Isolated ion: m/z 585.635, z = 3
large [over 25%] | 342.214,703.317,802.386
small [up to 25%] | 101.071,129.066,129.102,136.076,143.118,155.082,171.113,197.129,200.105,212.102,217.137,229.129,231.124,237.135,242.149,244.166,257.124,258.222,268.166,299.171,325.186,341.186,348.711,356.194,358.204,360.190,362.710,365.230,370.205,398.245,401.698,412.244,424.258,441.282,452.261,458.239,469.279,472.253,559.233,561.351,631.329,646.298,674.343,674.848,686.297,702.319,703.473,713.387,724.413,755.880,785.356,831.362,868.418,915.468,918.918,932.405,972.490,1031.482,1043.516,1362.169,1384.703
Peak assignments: y6 702.319, y7 831.362, y8 932.405, y9 1031.482, b3 365.230, b5 561.351, b6 724.413, b6 2+ 362.710, b7 2+ 412.244, y1-H2O 129.102, y8-CH4SO 868.418, imm. Y 136.076
Assignment: KHVPVYVTEDM(+15.99)VGHK (probable)
Modifications: oxidation on M11 | Matched intensity: 11% | From protein: Small ribosomal subunit protein uS19 (rpsS, A0A4P9CAB9) | Organism: Eubacterium maltosivorans | Measured neutral mass: 1753.883 Da

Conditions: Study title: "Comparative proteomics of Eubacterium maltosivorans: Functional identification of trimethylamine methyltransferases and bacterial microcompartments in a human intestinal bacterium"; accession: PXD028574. Sample origin: Eubacterium maltosivorans. Recorded for this sample: material: cells; medium: basal medium with 2.5 g/L peptone and 2.5 g/L yeast extract; treatment: carnitine; dose: 20 mM; time: late exponential phase. Digestion: trypsin. Spectra were recorded on Orbitrap Exploris 480 using HCD fragmentation.